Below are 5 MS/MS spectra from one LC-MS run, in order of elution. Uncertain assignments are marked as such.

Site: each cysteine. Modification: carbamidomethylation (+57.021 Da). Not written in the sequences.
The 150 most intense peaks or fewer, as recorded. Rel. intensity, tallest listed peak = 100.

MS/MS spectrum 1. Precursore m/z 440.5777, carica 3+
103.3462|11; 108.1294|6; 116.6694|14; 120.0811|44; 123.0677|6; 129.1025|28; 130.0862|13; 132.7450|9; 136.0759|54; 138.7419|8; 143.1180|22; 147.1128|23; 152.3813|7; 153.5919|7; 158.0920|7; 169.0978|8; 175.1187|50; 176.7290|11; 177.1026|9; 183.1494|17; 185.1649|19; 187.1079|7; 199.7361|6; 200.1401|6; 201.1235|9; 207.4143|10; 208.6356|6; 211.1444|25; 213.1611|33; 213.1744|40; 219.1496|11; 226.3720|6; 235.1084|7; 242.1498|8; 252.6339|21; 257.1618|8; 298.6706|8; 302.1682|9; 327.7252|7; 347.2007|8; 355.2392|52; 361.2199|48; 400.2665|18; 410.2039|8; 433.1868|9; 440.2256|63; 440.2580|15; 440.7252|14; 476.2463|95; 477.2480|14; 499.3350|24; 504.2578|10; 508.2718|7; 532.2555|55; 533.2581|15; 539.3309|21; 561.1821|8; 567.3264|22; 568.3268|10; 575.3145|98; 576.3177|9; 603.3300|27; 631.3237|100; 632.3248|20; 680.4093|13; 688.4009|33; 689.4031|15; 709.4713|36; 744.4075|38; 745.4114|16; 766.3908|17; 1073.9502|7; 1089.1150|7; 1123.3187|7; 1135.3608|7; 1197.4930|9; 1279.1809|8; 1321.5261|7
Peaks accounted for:
- y1 +R, 175.1187
- y3 +SV, 361.2199
- y4 +D, 476.2463
- y5 +V, 575.3145
- y6 +I, 688.4009
- b3 +M[Oxidation]RE, 433.1868
- b4 +V, 532.2555
- b5 +V, 631.3237
- b6 +I, 744.4075
- y1-NH3, 158.0920
- y2-NH3, 257.1618
- b5-CH4SO, 567.3264
- b6-CH4SO, 680.4093
- a4, 504.2578
- a5, 603.3300
- y4 isotope, 477.2480
- b4 isotope, 533.2581
- b5-CH4SO isotope, 568.3268
- y5 isotope, 576.3177
- b5 isotope, 632.3248
- y6 isotope, 689.4031
- b6 isotope, 745.4114
Assignment: M[Oxidation]REVVIVDSVR selected as M+1 [99%]
Chemical formula: C55H99N17O18S

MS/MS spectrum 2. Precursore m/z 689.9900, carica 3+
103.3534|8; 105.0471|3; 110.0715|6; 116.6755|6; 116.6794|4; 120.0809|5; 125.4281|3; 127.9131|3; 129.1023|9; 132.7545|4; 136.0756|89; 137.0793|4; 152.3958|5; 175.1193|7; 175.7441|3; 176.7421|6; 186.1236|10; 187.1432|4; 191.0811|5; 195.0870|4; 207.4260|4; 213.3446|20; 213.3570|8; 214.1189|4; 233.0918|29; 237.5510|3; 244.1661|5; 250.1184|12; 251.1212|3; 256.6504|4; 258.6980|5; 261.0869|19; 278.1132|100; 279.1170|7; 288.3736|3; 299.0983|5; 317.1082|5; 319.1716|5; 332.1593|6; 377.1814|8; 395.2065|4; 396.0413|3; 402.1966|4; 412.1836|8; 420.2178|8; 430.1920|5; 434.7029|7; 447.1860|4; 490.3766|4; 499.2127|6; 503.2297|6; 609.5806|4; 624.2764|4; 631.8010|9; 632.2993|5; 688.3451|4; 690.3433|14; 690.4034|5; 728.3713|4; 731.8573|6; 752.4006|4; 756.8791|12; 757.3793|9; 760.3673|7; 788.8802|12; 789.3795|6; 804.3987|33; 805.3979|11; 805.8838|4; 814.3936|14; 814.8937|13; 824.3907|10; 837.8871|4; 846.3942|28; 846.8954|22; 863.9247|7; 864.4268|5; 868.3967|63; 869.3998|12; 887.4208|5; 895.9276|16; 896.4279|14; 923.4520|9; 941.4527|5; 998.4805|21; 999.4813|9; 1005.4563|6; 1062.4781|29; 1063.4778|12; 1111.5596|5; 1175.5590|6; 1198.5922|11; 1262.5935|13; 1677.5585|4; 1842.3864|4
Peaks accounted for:
- y1 +R, 175.1193
- y3 +GS, 319.1716
- y4 +T, 420.2178
- y6 +GM[Oxidation], 624.2764
- y8 +PF, 868.3967
- y8 2+, 434.7029
- y9 +H, 1005.4563
- y9 2+, 503.2297
- y10 +G, 1062.4781
- y11 +I, 1175.5590
- y12 +S, 1262.5935
- y12 2+, 631.8010
- y13 2+ +I, 688.3451
- y14 2+ +S, 731.8573
- y15 2+ +G, 760.3673
- y16 2+ +G, 788.8802
- y17 2+ +N[Deamidated], 846.3942
- y18 2+ +V, 895.9276
- b2 +YN, 278.1132
- b3 +V, 377.1814
- y8-CH4SO, 804.3987
- y9-CH4SO, 941.4527
- y10-CH4SO, 998.4805
- y11-CH4SO, 1111.5596
- y12-CH4SO, 1198.5922
- y15-CH4SO 2+, 728.3713
- y16-CH4SO 2+, 756.8791
- y17-CH4SO 2+, 814.3936
- y17-NH3 2+, 837.8871
- y18-CH4SO 2+, 863.9247
- y18-NH3 2+, 887.4208
- b2-NH3, 261.0869
- a2, 250.1184
- internal NV-CO, 186.1236
- internal GH, 195.0870
- internal NV, 214.1189
- internal N[Deamidated]GGS, 317.1082
- internal SIGH, 395.2065
- H immonium, 110.0715
- F immonium, 120.0809
- Y immonium, 136.0756
- Y immonium isotope, 137.0793
- a2 isotope, 251.1212
- b2 isotope, 279.1170
- y12 2+ isotope, 632.2993
- y16-CH4SO 2+ isotope, 757.3793
- y16 2+ isotope, 789.3795
- y8-CH4SO isotope, 805.3979
- y17-CH4SO 2+ isotope, 814.8937
- y17 2+ isotope, 846.8954
- y18-CH4SO 2+ isotope, 864.4268
- y8 isotope, 869.3998
- y18 2+ isotope, 896.4279
- y10-CH4SO isotope, 999.4813
- y10 isotope, 1063.4778
Assignment: YNVN[Deamidated]GGSISIGHPFGM[Oxidation]TGSR [90%]
Chemical formula: C88H134N26O30S
Error: +0.1 ppm

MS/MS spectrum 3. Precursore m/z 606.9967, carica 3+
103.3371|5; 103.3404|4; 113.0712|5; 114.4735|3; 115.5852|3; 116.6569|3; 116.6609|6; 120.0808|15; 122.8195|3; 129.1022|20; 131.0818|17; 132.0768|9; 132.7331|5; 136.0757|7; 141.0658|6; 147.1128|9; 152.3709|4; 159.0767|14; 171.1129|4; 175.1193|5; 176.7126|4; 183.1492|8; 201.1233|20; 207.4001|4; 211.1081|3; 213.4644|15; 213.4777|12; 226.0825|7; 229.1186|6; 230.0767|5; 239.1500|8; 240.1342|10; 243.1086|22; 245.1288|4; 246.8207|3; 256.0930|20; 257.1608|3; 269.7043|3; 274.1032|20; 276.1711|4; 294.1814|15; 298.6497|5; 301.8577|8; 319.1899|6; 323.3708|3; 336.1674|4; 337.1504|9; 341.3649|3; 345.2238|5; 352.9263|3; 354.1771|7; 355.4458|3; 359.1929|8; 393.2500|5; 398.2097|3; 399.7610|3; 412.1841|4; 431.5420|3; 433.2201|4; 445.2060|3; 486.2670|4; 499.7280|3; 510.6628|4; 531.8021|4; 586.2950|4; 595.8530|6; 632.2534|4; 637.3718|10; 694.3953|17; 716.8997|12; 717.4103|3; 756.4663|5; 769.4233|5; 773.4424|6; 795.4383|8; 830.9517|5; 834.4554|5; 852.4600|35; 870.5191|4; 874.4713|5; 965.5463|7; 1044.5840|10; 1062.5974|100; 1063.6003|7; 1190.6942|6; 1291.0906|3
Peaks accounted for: none made
Assignment: unknown

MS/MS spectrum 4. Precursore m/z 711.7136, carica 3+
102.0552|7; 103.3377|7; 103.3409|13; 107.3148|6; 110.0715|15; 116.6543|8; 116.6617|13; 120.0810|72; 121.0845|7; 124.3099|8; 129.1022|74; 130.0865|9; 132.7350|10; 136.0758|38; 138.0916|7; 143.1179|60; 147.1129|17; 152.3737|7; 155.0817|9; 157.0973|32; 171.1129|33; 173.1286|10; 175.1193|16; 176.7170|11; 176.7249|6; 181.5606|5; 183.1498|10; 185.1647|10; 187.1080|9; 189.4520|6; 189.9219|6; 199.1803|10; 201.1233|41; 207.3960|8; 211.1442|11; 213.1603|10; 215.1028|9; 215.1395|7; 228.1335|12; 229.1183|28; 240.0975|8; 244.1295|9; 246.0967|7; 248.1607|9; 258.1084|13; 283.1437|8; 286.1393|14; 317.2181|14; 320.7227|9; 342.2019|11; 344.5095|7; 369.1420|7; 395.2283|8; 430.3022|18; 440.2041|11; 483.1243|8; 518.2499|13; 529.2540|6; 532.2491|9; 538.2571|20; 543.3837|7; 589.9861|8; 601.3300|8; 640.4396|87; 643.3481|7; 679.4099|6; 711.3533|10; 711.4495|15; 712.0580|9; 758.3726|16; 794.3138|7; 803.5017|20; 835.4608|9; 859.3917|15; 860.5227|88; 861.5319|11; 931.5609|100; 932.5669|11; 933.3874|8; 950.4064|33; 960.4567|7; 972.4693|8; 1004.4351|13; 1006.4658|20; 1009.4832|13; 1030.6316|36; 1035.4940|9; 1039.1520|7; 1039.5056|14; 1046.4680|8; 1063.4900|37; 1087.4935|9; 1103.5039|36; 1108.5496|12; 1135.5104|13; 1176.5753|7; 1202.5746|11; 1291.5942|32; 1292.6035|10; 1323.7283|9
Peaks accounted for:
- y1 +K, 147.1129
- y3 +GL, 317.2181
- y4 +I, 430.3022
- y5 +L, 543.3837
- y6 +P, 640.4396
- y6 2+, 320.7227
- y7 +Y, 803.5017
- y8 +G, 860.5227
- y9 +A, 931.5609
- y10 +V, 1030.6316
- b2 +GI, 171.1129
- b9, 1004.4351
- b10 +V, 1103.5039
- b11 +V, 1202.5746
- y1-H2O, 129.1022
- y1-NH3, 130.0865
- b10-CH4SO, 1039.5056
- a2, 143.1179
- internal VAG, 228.1335
- E immonium, 102.0552
- Y immonium, 136.0758
- y8 isotope, 861.5319
- y9 isotope, 932.5669
Assignment: GIEEQM[Oxidation]KN[Deamidated]GVVAGYPLIGLK [95%]
Chemical formula: C95H157N23O30S
Error: +0.1 ppm

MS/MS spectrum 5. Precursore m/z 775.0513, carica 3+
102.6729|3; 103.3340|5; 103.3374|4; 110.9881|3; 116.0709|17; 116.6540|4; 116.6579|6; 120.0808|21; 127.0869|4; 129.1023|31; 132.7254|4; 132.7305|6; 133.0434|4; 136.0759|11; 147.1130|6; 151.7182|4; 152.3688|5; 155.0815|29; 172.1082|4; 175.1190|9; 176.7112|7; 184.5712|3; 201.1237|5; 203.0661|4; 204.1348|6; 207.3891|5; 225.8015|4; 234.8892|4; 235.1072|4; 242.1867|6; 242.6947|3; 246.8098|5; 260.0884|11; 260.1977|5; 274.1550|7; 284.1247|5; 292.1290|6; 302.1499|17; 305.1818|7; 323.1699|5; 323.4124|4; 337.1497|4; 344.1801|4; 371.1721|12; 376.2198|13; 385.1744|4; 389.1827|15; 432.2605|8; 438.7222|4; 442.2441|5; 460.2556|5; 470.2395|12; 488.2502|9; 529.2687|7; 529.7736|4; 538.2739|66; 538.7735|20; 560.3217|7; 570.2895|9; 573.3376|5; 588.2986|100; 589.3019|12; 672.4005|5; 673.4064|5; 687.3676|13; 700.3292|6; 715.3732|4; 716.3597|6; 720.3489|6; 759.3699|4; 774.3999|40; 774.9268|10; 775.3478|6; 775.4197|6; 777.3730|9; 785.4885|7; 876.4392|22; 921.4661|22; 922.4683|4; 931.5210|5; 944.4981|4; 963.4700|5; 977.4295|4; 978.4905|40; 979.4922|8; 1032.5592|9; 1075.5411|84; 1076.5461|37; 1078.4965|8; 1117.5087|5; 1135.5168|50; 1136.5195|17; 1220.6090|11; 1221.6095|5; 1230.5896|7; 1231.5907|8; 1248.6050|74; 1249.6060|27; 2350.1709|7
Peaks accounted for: none made
Assignment: no confident match

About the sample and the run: Digestion was done with trypsin. MS/MS acquired on Q Exactive HF.